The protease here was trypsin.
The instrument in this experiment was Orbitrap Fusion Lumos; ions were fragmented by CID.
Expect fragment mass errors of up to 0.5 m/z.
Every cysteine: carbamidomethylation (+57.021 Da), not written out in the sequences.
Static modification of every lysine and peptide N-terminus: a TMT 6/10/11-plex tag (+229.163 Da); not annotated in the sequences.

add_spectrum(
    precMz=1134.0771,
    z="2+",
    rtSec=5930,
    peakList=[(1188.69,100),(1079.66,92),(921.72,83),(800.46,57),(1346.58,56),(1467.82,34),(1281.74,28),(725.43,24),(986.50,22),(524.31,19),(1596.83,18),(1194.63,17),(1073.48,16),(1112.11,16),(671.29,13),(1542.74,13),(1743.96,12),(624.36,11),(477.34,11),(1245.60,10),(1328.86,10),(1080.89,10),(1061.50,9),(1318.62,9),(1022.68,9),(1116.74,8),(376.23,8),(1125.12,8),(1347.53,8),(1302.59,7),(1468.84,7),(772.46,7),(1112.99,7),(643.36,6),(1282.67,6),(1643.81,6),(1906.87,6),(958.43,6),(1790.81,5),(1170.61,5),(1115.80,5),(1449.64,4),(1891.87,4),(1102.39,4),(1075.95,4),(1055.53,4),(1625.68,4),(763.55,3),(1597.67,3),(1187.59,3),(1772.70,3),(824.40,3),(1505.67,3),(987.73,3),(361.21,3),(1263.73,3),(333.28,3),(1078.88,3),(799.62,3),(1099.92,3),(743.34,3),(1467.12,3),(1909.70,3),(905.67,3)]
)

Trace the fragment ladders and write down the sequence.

For the precursor at m/z 1134.0771 in charge state 2+, the neutral mass is 2266.140 Da.

y ladder, read from the C-terminal end, beginning with water plus a proton (19.018):
y1 376.23: +357.21 = K(+229.16)
y2 477.34: +101.11 = T
y3 624.36: +147.02 = F
y4 725.43: +101.07 = T
y5 824.40: +98.97 = V
y6 921.72: +97.32 = P
y7 1022.68: +100.96 = T
y8 1079.66: +56.98 = G
y9 1194.63: +114.97 = D
y10 1281.74: +87.11 = S
y11 1467.82: +186.08 = W
y12 1596.83: +129.01 = E
y13 1743.96: +147.13 = F
y14 1906.87: +162.91 = Y
The gap from the last y ion to the whole peptide (MH+) is 360.28, which corresponds to M with the terminal +229.16

With a proton (1.007) as the starting point, the b ladder from the N-terminus reads:
b1 361.21: +360.20 = M with the terminal +229.16
b2 524.31: +163.10 = Y
b3 671.29: +146.98 = F
b4 800.46: +129.17 = E
b5 986.50: +186.04 = W
b6 1073.48: +86.98 = S
b7 1188.69: +115.21 = D
b8 1245.60: +56.91 = G
b9 1346.58: +100.98 = T
b11 1542.74: +196.16 = maybe P + V; order not shown
b12 1643.81: +101.07 = T
b13 1790.81: +147.00 = F
b14 1891.87: +101.06 = T
End of the b ladder to MH+ - H2O: 357.27 = K(+229.16)

MYFEWSDGTPVTFTK is the matched peptide, and its calculated mass is 2266.139 Da.

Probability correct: 99%
Ions assigned:
1188.69 → b7
1079.66 → y8
921.72 → y6
800.46 → b4
1346.58 → b9
1467.82 → y11
1281.74 → y10
725.43 → y4
986.50 → b5
524.31 → b2
1596.83 → y12
1194.63 → y9
1073.48 → b6
671.29 → b3
1542.74 → b11
1743.96 → y13
624.36 → y3
477.34 → y2
1245.60 → b8
1318.62 → a9
1022.68 → y7
376.23 → y1
1125.12 → prec-H2O++
1347.53 → b9 iso1
1468.84 → y11 iso1
772.46 → a4
643.36 → a3
1282.67 → y10 iso1
1643.81 → b12
1906.87 → y14
958.43 → a5
1790.81 → b13
1170.61 → b7-H2O
1891.87 → b14
1055.53 → b6-H2O
1625.68 → b12-H2O
1597.67 → y12 iso1
1772.70 → b13-H2O
824.40 → y5
361.21 → b1
1263.73 → y10-H2O
333.28 → a1